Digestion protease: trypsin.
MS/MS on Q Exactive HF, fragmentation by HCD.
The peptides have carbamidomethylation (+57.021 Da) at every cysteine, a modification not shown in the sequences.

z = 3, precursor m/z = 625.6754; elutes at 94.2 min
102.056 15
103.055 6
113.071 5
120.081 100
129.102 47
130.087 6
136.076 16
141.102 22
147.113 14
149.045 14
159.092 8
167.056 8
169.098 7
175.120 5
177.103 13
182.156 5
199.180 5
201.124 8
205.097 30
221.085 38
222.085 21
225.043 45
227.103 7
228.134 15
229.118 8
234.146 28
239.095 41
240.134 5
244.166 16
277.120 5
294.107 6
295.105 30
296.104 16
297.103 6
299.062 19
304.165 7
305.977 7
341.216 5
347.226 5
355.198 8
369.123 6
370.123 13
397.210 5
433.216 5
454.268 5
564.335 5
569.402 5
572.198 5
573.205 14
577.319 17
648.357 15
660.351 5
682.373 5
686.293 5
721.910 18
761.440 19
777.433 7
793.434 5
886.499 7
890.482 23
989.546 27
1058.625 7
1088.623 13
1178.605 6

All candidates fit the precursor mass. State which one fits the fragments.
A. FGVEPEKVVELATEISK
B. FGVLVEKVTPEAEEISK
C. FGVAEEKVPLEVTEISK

Candidate A. Match counts for b and y ions: 12 for A, 5 for B and 6 for C.

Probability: 99%
Annotated peaks:
147.113: y1
234.146: y2
347.226: y3
577.319: y5
648.357: y6
761.440: y7
890.482: y8
989.546: y9
1088.623: y10
721.910: y13^2
205.097: b2
304.165: b3
129.102: y1-H2O
130.087: y1-NH3
777.433: y14-H2O^2
177.103: a2
355.198: internal PEK
454.268: internal PEKV
682.373: internal PEKVVE
102.056: imm. E
120.081: imm. F